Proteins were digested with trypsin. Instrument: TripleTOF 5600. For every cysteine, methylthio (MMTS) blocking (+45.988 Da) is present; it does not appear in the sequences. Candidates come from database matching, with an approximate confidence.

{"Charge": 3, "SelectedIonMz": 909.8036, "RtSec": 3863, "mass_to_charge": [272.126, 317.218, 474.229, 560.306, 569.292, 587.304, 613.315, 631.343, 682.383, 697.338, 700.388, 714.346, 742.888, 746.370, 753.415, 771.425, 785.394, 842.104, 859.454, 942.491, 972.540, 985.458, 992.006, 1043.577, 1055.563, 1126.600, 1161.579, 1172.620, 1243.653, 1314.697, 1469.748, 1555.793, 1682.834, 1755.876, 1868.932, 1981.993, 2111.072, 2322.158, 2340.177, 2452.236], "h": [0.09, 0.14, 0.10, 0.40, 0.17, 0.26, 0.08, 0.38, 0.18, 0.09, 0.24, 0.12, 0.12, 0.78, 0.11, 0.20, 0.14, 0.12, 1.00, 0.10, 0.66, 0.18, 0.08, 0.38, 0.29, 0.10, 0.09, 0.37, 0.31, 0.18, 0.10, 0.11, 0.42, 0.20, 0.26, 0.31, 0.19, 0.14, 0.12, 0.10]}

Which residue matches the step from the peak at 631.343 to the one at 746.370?
Gap: 115.027 | Match: aspartate (D) | Residue mass: 115.027

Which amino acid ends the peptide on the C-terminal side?
That is lysine (K).

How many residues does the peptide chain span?
29 amino acid residues.

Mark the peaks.
317.218 [y3 +GLK] | 560.306 [y6 +GAD] | 631.343 [y7 +A] | 746.370 [y8 +D] | 859.454 [y9 +I] | 972.540 [y10 +L] | 1043.577 [y11 +A] | 1172.620 [y12 +E] | 1243.653 [y13 +A] | 1314.697 [y14 +A] | 587.304 [b6] | 700.388 [b7 +I] | 771.425 [b8 +A] | 942.491 [b10 +GN] | 1055.563 [b11 +I] | 1126.600 [b12 +A] | 1555.793 [b17] | 1755.876 [b19 +EA] | 569.292 [b6-H2O] | 682.383 [b7-H2O] | 753.415 [b8-H2O] | 272.126 [internal AEA]

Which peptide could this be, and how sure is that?
TASVDIIAGNIASAEAAEALIDAGADGLK (near certain, 99%)

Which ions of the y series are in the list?
y3, y6, y7, y8, y9, y10, y11, y12, y13 and y14.

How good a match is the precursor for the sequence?
Since the calculated m/z is 909.8064, the error works out to -3.1 ppm.

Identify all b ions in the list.
b6, b7, b8, b10, b11, b12, b17 and b19.